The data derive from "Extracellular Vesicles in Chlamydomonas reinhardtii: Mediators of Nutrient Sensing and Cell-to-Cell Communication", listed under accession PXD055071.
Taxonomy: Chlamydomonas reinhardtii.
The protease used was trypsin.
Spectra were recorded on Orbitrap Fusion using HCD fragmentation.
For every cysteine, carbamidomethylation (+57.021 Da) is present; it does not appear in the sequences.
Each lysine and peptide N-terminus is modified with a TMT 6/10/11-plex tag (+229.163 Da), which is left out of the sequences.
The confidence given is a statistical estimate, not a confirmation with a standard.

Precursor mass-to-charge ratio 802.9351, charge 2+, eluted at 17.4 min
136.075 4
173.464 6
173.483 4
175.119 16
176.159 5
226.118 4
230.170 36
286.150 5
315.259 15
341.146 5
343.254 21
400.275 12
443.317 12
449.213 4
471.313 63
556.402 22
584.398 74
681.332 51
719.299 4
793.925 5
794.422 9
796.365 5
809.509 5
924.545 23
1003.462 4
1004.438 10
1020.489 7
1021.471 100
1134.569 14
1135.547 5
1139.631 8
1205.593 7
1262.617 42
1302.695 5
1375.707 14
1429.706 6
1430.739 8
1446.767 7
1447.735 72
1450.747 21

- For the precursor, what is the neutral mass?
  1603.856 Da [(m/z − 1.00728) × 2].

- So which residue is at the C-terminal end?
  It is arginine (R).

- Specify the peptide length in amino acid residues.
  12 residues long.

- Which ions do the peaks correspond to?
  136.075 (Imm-Y), 175.119 (y1), 226.118 (int PQ), 230.170 (tag ion), 286.150 (y2-NH3), 315.259 (a1), 341.146 (int PQN[Deamidated]), 343.254 (b1), 400.275 (b2), 443.317 (a3), 449.213 (y3-NH3), 471.313 (b3), 556.402 (a4), 584.398 (b4), 681.332 (y5), 719.299 (int PQN[Deamidated]TNY), 793.925 (prec-H2O^2), 794.422 (prec-NH3^2), 796.365 (y6), 809.509 (b6), 924.545 (b7), 1003.462 (y8-H2O), 1004.438 (y8-NH3), 1021.471 (y8), 1134.569 (y9), 1139.631 (b9), 1205.593 (y10), 1262.617 (y11), 1302.695 (b10), 1430.739 (b11)

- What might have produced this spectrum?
  LGAIPQN[Deamidated]TNYQR
Certainty: very high, 99%

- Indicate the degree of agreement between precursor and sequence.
  Using the theoretical m/z of 802.9333, one obtains an error of +2.2 ppm.

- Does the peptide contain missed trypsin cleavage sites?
  Count: 0.